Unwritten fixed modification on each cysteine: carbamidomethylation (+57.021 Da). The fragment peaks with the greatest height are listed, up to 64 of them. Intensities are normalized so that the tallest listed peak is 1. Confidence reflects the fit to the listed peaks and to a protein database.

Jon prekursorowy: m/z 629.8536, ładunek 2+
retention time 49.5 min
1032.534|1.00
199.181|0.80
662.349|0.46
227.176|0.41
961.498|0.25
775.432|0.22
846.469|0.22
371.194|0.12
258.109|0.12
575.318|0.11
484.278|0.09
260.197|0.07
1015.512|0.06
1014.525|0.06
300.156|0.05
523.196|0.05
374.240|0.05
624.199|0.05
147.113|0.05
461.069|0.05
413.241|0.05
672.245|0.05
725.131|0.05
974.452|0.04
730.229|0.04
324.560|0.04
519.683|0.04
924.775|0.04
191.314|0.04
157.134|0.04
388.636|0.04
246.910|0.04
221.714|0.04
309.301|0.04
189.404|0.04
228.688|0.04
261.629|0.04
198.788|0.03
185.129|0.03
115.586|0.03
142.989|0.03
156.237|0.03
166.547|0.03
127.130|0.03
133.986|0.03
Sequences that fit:
1. LIADAISNSNLK [0.99]
Modified residues: none; Theoretical neutral mass: 1257.6929 Da; Precursor error: -0.2 ppm; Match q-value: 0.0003
Peak labels: 147.113 is y1; 157.134 is int. IA-CO; 185.129 is int. IA; 199.181 is a2; 227.176 is b2; 258.109 is int. ADA; 260.197 is y2; 300.156 is int. IAD; 371.194 is int. IADA; 374.240 is y3; 413.241 is b4; 484.278 is b5; 575.318 is y5; 662.349 is y6; 775.432 is y7; 846.469 is y8; 961.498 is y9; 1014.525 is y10-H2O; 1015.512 is y10-NH3; 1032.534 is y10

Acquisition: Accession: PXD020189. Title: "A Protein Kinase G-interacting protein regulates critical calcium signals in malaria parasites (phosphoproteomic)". Sample source (organism): Plasmodium berghei ANKA. Sample conditions: strain: ANKA. The proteins had been digested by trypsin. The data come from Orbitrap Fusion Lumos.